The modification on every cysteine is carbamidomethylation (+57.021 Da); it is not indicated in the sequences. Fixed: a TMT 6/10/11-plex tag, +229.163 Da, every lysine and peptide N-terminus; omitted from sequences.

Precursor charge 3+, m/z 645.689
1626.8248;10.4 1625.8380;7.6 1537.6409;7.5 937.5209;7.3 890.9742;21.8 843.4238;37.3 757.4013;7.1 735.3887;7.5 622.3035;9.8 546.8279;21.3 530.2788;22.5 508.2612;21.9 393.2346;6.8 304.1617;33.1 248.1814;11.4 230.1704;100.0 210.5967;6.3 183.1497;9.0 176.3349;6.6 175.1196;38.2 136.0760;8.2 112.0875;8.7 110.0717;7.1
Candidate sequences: {"YDNLKPIAEEER": 0.99}
Modified residues: only the fixed ones
Formula: C80[13C]8H141N19[15N]2O27
Calculated mass: 1934.0515 Da
Share of listed intensity explained: 70%
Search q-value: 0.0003
Source protein: ATP synthase F(0) complex subunit e, mitochondrial (atp5meb, Q08C42)
Residues: 30-41
Organism: Danio rerio
Labelled peaks:
1626.8248;10.4 [none] 1625.8380;7.6 [none] 1537.6409;7.5 [none] 937.5209;7.3 [none] 890.9742;21.8 [none] 843.4238;37.3 [y7] 757.4013;7.1 [none] 735.3887;7.5 [b4] 622.3035;9.8 [b3] 546.8279;21.3 [b5^2+] 530.2788;22.5 [none] 508.2612;21.9 [b2] 393.2346;6.8 [b1] 304.1617;33.1 [y2] 248.1814;11.4 [none] 230.1704;100.0 [cleaved tag] 210.5967;6.3 [none] 183.1497;9.0 [none] 176.3349;6.6 [none] 175.1196;38.2 [y1] 136.0760;8.2 [Imm-Y] 112.0875;8.7 [Imm-R-17] 110.0717;7.1 [none]

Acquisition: The sample was sourced from Danio rerio. Tissue homogenized in urea/thiourea/CHAPS/TEAB; TCEP reduction, iodoacetamide alkylation, overnight trypsin digestion; TMT-6plex labelling and pooling; nanoLC gradient 5–95% acetonitrile, data-dependent acquisition on Q Exactive. Recorded for this sample: material: liver; time: 21 days exposure. The protein sample was treated with trypsin for digestion. Instrument used: Q Exactive.